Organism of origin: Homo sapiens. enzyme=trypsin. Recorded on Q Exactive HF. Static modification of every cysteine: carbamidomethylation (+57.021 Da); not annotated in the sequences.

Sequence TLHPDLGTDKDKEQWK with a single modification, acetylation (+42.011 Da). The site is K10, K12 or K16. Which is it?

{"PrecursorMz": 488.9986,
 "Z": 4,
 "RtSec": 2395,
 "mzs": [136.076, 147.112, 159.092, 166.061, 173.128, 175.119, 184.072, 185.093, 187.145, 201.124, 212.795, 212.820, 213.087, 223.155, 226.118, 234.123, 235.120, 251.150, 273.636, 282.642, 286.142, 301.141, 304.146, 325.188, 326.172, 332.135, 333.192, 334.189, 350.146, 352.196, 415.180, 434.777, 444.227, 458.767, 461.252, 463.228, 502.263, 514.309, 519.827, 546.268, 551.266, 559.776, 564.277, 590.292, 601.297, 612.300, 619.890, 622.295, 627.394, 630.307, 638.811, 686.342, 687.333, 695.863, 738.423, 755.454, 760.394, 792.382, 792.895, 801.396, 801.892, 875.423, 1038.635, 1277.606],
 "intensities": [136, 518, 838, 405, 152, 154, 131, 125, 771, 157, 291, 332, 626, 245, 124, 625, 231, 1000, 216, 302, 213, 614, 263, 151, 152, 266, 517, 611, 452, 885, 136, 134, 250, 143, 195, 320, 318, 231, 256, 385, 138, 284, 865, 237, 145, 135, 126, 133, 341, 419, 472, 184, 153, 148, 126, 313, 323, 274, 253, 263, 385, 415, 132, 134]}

TLHPDLGTDKDK[Acetyl]EQWK, modified at K12. The ion evidence from y5 at 760.394 and y6 at 875.423 matches a modified K12 and not a modification on K10. A modification at K12 accounts for y1 at 147.112, y2 at 333.192 and y4 at 590.292, whereas one at K16 does not.

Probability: 99%
Marked peaks: 147.112: y1 | 159.092: imm(W) | 185.093: int. PD-CO | 187.145: a2 | 213.087: int. PD | 223.155: int. LH-CO | 235.120: int. HP | 251.150: int. LH | 273.636: b5-H2O++ | 282.642: b5++ | 286.142: int. DK[Acetyl] | 326.172: int. PDL | 333.192: y2 | 334.189: b3-H2O | 350.146: int. HPD | 352.196: b3 | 415.180: int. DK[Acetyl]E | 444.227: y3-NH3 | 461.252: y3 | 463.228: int. LHPD | 502.263: y7++ | 546.268: b5-H2O | 551.266: y8-NH3++ | 559.776: y8++ | 564.277: b5 | 590.292: y4 | 601.297: y9-H2O++ | 638.811: y10++ | 686.342: y11-H2O++ | 760.394: y5 | 792.382: y13-H2O++ | 801.396: y13++ | 801.892: b14-H2O++ | 875.423: y6